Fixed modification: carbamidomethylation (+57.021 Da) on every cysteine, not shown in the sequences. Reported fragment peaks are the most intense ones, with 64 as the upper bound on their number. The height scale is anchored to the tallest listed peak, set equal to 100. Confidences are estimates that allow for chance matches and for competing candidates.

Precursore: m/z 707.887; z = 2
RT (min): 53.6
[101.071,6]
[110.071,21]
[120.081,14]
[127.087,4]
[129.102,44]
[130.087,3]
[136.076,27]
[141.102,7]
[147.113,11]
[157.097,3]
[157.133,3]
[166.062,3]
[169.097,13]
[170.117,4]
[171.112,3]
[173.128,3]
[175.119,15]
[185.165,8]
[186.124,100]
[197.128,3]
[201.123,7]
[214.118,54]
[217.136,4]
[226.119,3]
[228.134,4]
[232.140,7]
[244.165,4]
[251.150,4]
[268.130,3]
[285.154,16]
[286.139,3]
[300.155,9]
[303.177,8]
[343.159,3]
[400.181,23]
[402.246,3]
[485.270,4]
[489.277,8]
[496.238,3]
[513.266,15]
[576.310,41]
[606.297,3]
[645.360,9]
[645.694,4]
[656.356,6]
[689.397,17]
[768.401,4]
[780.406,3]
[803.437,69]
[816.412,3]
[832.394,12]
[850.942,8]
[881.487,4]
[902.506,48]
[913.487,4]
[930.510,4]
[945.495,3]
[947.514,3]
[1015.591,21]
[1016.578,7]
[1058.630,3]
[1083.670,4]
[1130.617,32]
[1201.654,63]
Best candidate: NVADLVNISSVAGR - confident
Modified residues: none | Molecular formula: C59H103N19O21 | Calculated mass: 1413.7576 Da | Bonds covered: 12 of 13 | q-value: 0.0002 | Protein: Clavaldehyde dehydrogenase (cad, Q0RGK7)
Interpreted peaks:
[101.071,6] "?"
[110.071,21] "?"
[120.081,14] "?"
[127.087,4] "?"
[129.102,44] "?"
[130.087,3] "?"
[136.076,27] "?"
[141.102,7] "?"
[147.113,11] "?"
[157.097,3] "?"
[157.133,3] "?"
[166.062,3] "?"
[169.097,13] "?"
[170.117,4] "?"
[171.112,3] "VA internal"
[173.128,3] "IS-28 internal"
[175.119,15] "y1"
[185.165,8] "?"
[186.124,100] "a2"
[197.128,3] "?"
[201.123,7] "IS internal"
[214.118,54] "b2"
[217.136,4] "?"
[226.119,3] "?"
[228.134,4] "NI internal"
[232.140,7] "y2"
[244.165,4] "?"
[251.150,4] "?"
[268.130,3] "b3-17"
[285.154,16] "b3"
[286.139,3] "VAD internal"
[300.155,9] "ADL internal"
[303.177,8] "y3"
[343.159,3] "?"
[400.181,23] "b4"
[402.246,3] "y4"
[485.270,4] "a5"
[489.277,8] "y5"
[496.238,3] "b5-17"
[513.266,15] "b5"
[576.310,41] "y6"
[606.297,3] "?"
[645.360,9] "?"
[645.694,4] "?"
[656.356,6] "?"
[689.397,17] "y7"
[768.401,4] "?"
[780.406,3] "?"
[803.437,69] "y8"
[816.412,3] "?"
[832.394,12] "?"
[850.942,8] "?"
[881.487,4] "?"
[902.506,48] "y9"
[913.487,4] "?"
[930.510,4] "?"
[945.495,3] "?"
[947.514,3] "?"
[1015.591,21] "y10"
[1016.578,7] "?"
[1058.630,3] "?"
[1083.670,4] "?"
[1130.617,32] "y11"
[1201.654,63] "y12"

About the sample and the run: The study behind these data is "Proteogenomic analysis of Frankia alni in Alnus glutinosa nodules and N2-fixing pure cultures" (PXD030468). Biological source: Frankia alni. Sample conditions: strain: ACN14a. The proteins were cleaved with trypsin. Data acquired on Q Exactive HF.